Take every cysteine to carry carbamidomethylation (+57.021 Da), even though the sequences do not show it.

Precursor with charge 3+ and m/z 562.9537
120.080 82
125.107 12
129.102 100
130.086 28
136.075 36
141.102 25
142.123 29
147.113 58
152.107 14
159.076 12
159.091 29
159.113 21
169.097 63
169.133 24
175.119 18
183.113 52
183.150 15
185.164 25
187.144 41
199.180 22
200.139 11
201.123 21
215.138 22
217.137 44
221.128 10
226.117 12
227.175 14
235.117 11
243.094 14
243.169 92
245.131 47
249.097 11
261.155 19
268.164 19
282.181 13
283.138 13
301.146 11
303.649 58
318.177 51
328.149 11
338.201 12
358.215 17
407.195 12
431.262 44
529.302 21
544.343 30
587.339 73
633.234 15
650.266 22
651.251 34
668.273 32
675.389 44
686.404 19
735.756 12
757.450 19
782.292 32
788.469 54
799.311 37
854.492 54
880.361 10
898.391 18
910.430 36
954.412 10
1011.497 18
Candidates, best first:
1) QHSNSNMVIMLIGNK via the M+1 peak (fairly high)
Modifications: none
Chemical formula: C70H120N22O22S2
Monoisotopic mass: 1684.8389 Da
Intensity explained: 35%
Backbone bonds with an ion: 9 of 14
Neutral mass: 1685.839 Da (M+1 peak)
Annotated peaks:
147.113 → y1
261.155 → y2
318.177 → y3
431.262 → y4
544.343 → y5
675.389 → y6
338.201 → y6²⁺
788.469 → y7
668.273 → b6
799.311 → b7
898.391 → b8
129.102 → y1-H2O
130.086 → y1-NH3
301.146 → y3-NH3
249.097 → b2-NH3
650.266 → b6-H2O
651.251 → b6-NH3
782.292 → b7-NH3
880.361 → b8-H2O
358.215 → int IML

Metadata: Organisms in this study: Caenorhabditis elegans and Homo sapiens. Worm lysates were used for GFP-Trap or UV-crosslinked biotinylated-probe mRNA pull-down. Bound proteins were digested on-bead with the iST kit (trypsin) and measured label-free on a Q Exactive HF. The digest was prepared with trypsin. Fragmentation was carried out by HCD, with Q Exactive HF as the instrument.